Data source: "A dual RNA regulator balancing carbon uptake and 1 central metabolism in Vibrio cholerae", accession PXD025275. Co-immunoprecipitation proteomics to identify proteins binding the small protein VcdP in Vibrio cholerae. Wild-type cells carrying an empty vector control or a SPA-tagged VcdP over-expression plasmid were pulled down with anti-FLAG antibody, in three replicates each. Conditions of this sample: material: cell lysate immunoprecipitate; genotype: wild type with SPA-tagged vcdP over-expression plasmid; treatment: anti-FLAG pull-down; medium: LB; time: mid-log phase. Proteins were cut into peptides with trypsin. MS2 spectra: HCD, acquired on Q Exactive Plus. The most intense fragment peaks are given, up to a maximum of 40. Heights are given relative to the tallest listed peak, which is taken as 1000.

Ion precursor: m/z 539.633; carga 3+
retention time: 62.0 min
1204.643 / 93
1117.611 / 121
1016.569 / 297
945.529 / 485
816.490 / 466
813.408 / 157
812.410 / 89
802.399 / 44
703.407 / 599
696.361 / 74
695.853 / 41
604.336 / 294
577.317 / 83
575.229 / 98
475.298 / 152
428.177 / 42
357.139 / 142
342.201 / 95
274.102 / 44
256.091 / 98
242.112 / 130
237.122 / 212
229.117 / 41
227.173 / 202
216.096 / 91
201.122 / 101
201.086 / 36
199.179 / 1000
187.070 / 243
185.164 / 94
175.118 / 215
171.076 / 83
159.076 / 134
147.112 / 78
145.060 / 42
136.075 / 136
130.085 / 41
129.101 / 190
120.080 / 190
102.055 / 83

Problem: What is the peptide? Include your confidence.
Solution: LIDASTAEIVETAKR (99%)

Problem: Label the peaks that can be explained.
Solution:
mz,ion
175.118,y1
475.298,y4
604.336,y5
703.407,y6
816.490,y7
945.529,y8
1016.569,y9
1117.611,y10
1204.643,y11
695.853,y13 2+
227.173,b2
342.201,b3
199.179,a2
159.076,int(AS)
187.070,int(DA)
201.086,int(AE)
201.122,int(ID-CO)
229.117,int(ID)
256.091,int(DAS-H2O)
274.102,int(DAS)
102.055,immonium E